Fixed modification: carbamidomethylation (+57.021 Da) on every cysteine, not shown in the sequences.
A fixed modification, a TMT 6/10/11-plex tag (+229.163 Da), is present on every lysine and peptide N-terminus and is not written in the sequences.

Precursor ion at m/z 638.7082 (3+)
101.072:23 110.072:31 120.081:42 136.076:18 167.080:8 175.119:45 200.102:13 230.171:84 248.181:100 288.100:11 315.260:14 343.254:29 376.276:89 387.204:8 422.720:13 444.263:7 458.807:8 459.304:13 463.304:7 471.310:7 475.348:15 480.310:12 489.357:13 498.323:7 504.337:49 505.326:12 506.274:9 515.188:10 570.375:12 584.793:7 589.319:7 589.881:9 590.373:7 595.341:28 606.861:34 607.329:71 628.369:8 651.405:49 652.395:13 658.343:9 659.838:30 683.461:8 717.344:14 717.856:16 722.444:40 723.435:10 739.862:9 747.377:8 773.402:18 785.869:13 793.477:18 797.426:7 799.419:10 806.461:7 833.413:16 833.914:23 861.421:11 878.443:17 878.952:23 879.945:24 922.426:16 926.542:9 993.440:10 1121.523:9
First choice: IQVLQQQNEDLK (firm, 98%)
Elemental formula: C78[13C]8H146N20[15N]2O26 | Monoisotopic mass: 1913.0988 Da | Precursor error: +2.1 ppm | Backbone bonds with an ion: 6 of 11 | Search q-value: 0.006 | Protein: RCG42525 (Mtus2, A6K190) | Protein positions: 266-277 | Species: Rattus norvegicus | Stretches of unproven order: Q5-D10
Labelled peaks: y1 376.28; cleaved tag 230.17; y8-H2O^2 607.33; b1 343.25; Imm-Q 101.07; a1 315.26; y2 489.36; b3 570.38; b4 683.46; b2 471.31

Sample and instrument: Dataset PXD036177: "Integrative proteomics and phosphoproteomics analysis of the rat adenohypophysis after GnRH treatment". The specimen is from Rattus norvegicus. The protease here was trypsin. For these measurements the instrument was Q Exactive HF and fragmentation was done by HCD.